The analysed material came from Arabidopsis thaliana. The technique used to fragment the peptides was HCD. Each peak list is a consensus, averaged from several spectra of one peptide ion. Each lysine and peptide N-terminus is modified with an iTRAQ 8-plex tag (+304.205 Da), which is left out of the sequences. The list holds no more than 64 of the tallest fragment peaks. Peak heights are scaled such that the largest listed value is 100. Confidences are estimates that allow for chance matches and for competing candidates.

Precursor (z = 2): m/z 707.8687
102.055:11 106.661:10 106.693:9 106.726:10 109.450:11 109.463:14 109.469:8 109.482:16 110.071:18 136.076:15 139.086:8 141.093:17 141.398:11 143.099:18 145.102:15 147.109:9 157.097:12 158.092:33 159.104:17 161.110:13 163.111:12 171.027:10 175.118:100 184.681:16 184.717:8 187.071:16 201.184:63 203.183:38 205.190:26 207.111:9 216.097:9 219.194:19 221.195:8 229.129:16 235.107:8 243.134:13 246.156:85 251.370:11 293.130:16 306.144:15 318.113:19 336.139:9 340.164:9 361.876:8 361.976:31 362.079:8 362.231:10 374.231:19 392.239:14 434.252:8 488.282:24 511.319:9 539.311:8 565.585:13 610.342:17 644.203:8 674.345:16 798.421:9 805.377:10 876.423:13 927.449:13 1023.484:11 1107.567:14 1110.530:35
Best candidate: SFAMGELEAR - near certain
PTMs: only the fixed ones
Chemical formula: C54[13C]7H99N16[15N]O19S
Calculated monoisotopic mass: 1413.7229 Da
Intensity explained: 37%
Stretches of unproven order: L7-E8
Fragment assignments: 102.055 (imm. E) | 158.092 (y1-NH3) | 175.118 (y1) | 229.129 (y2-NH3) | 246.156 (y2) | 318.113 (int MGE) | 392.239 (b1) | 488.282 (y4) | 511.319 (a2) | 539.311 (b2) | 610.342 (b3) | 674.345 (y6) | 798.421 (b5) | 805.377 (y7) | 876.423 (y8) | 927.449 (b6) | 1023.484 (y9)